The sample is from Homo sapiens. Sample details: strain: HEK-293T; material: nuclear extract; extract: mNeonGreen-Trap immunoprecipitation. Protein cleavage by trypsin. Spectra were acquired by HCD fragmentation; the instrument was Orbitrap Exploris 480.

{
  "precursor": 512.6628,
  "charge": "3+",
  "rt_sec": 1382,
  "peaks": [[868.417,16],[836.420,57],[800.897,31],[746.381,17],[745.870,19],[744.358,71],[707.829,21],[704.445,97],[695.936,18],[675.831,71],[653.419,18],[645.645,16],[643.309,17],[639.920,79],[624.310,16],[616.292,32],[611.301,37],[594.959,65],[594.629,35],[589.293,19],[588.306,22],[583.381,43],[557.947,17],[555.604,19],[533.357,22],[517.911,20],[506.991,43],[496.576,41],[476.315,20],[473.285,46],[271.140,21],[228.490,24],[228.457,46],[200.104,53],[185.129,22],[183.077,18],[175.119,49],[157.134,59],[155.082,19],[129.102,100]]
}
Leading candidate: KELTLLGKPKRPR (near certain, 99%)
Mods: none
Formula: C69H126N22O17
Monoisotopic mass: 1534.9671 Da
Error: -0.4 ppm
Cleavages seen: 6 of 12
Protein match: Transcription factor A, mitochondrial (TFAM, Q00059)
Location: 147-159
Species: Homo sapiens
Precursor neutral mass: 1534.967 Da
Residues whose order the peaks leave open: T4-L5, L6-K8, P9-P12
Assignments:
mz,ion
175.119,y1
653.419,y5
476.315,y8²⁺
583.381,y10²⁺
639.920,y11²⁺
704.445,y12²⁺
695.936,y12-NH3²⁺
506.991,p-NH3³⁺